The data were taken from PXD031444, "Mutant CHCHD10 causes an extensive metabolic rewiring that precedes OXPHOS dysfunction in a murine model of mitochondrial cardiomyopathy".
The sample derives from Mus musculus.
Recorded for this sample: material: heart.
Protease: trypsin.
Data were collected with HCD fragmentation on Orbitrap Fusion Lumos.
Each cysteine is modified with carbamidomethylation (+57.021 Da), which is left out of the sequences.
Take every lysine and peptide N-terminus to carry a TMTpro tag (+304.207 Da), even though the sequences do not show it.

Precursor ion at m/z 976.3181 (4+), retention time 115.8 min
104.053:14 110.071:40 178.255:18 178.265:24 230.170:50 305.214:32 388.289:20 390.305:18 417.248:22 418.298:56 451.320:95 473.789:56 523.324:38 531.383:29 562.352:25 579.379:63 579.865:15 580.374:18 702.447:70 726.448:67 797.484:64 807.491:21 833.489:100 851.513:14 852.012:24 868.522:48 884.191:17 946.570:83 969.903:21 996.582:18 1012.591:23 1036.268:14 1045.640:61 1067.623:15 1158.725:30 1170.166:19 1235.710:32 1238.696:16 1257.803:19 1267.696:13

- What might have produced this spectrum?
  * LLGNMIVIVLGHHLGKDFTPAAQAAFQK (confidence 90%)

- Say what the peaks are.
  104.053: immonium M
110.071: immonium H
305.214: intact tag
390.305: a1
418.298: b1
451.320: y1
531.383: b2
562.352: y2-NH3
579.379: y2
702.447: b4
726.448: y3
797.484: y4
833.489: b5
851.513: b13++
852.012: b13++ iso1
868.522: y5
946.570: b6
996.582: y6
1045.640: b7
1067.623: y7
1158.725: b8
1235.710: y9
1257.803: b9

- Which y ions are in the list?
  y1, y2, y3, y4, y5, y6, y7 and y9.

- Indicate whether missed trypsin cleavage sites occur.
  1 (after K16).

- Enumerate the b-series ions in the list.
  b1, b2, b4, b5, b6, b7, b8, b9 and b13.